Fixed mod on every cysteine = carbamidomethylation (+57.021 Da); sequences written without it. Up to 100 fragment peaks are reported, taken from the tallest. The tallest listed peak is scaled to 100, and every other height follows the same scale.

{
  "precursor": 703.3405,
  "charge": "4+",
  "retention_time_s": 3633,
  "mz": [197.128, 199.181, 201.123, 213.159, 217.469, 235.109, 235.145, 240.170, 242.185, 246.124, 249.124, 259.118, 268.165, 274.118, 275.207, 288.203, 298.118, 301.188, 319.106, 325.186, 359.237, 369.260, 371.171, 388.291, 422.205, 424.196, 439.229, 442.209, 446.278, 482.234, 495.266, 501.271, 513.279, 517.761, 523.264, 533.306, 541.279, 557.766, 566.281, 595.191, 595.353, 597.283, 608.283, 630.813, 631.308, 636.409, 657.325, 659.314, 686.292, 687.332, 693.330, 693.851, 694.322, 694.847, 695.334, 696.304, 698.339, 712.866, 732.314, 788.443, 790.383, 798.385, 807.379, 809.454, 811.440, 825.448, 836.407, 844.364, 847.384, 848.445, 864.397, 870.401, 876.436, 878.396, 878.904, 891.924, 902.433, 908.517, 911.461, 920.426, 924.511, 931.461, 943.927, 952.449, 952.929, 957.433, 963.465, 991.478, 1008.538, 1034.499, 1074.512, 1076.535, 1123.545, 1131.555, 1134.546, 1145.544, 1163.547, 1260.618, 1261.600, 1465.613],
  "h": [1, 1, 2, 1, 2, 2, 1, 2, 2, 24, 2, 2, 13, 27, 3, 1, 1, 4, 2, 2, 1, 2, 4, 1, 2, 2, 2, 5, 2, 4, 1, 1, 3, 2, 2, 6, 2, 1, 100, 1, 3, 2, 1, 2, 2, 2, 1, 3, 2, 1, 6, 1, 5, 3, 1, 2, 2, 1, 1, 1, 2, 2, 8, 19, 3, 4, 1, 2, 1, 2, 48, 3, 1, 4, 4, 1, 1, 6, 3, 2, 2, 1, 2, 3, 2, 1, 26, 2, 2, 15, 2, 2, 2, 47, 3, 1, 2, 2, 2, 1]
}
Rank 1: unassigned
Neutral mass: 2809.333 Da

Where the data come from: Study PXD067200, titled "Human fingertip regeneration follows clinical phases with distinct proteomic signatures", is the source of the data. Source organism: Homo sapiens. Conditions of this sample: material: wound fluid; clinical group: fingertip amputation wound; treatment: silicone finger cap. enzyme=trypsin. The mass spectrometer used for acquisition was Q Exactive HF.